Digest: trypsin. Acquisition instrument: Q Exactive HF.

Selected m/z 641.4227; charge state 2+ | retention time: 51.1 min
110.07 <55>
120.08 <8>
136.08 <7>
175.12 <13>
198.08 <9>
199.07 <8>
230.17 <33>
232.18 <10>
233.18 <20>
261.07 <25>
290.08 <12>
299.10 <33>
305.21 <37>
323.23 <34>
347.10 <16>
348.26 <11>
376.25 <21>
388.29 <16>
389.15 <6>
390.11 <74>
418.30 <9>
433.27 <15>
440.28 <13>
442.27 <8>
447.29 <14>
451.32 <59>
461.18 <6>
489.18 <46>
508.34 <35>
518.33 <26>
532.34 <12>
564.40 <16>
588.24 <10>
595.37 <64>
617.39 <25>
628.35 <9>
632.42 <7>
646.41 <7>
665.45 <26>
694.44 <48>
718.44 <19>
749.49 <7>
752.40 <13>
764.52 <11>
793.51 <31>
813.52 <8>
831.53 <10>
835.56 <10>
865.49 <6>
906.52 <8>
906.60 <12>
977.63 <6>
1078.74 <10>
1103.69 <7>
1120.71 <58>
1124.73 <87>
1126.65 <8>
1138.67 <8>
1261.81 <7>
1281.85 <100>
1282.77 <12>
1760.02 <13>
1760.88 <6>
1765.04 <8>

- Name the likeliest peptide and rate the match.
  (tmtpro)-AAAVTLK(tmtpro) (confident)

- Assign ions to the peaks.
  [(1281.85, "p"), (451.32, "y1"), (305.21, "intact tag"), (665.45, "y3"), (518.33, "b3"), (617.39, "b4"), (376.25, "b1"), (718.44, "b5"), (564.40, "y2"), (447.29, "b2"), (906.60, "y6"), (348.26, "a1"), (764.52, "y4"), (835.56, "y5"), (831.53, "b6"), (813.52, "b6-H2O"), (632.42, "p-H2O++")]

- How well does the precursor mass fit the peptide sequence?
  From the calculated m/z, 641.4229, an error of -0.4 ppm follows.

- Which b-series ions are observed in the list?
  b1, b2, b3, b4, b5 and b6.

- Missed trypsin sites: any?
  Missed cleavages: none.